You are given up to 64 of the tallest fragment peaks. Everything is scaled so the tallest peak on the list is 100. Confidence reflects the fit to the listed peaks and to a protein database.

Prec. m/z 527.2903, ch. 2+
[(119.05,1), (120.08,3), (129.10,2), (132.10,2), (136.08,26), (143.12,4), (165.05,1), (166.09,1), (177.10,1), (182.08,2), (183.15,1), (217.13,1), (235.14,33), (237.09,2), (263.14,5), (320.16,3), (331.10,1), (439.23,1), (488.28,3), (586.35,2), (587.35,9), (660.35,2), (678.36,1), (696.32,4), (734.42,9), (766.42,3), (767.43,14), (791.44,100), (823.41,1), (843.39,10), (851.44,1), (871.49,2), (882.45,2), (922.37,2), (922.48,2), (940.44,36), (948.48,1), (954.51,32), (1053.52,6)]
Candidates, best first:
#1 VYGFVREAL, probability 99%
Elemental formula: C50H76N12O13 | Calculated monoisotopic mass: 1052.5655 Da | Explained intensity: 69% | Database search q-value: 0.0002 | Protein: UBX domain-containing protein 6 (UBXN6, Q9BZV1) | Protein positions: 362-370 | Observed mass: 1052.566 Da
Peak assignments:
- y_7, 791.44
- a_2, 235.14
- y_8, 954.51
- immonium Y, 136.08
- y_5, 587.35
- y_6, 734.42
- b_2, 263.14
- y_4, 488.28
- b_3, 320.16
- immonium F, 120.08
- b_8, 922.48
- y_1, 132.10
- b_7, 851.44

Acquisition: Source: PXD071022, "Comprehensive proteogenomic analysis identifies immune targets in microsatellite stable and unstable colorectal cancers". Organism: Homo sapiens. Sample conditions: material: primary tumor tissue (large intestine); clinical group: colorectal adenocarcinoma; extract: HLA class I peptides (W6/32 immunoprecipitation). The workflow contained no protease digestion step. Recorded on Orbitrap Ascend.